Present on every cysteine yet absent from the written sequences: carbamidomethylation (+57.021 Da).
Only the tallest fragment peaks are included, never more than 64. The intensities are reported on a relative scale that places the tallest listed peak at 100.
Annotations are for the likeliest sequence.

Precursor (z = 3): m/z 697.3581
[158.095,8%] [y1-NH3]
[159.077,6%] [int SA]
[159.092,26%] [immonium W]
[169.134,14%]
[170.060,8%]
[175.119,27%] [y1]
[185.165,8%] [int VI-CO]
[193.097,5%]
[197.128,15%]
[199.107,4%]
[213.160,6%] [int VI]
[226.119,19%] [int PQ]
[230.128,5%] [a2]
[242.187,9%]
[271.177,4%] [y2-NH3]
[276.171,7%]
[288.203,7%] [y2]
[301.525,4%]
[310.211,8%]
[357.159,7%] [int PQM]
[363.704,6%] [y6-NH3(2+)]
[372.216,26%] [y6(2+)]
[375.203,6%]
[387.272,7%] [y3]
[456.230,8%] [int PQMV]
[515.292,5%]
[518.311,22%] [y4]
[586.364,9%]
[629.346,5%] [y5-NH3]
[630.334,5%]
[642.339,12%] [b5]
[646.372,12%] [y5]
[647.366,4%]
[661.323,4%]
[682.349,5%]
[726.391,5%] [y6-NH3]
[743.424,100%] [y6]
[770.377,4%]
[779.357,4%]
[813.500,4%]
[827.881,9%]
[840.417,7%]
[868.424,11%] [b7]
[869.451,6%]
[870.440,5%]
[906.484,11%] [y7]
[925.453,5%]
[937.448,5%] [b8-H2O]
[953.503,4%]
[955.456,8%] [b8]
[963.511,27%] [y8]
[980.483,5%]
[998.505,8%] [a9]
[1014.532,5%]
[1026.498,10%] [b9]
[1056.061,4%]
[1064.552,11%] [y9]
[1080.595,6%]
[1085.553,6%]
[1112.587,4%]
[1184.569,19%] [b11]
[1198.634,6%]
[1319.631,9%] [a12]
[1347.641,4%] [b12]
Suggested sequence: WALRDPESATGYPQMVIR (99%)
Modified residues: none
Error: +5.2 ppm
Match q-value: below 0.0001

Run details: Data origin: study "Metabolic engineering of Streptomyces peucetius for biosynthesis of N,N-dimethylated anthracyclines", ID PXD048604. The sample originates from Streptomyces peucetius subsp. caesius. Protein digestion was performed with trypsin. Mass spectrometer Q Exactive HF, fragmentation HCD.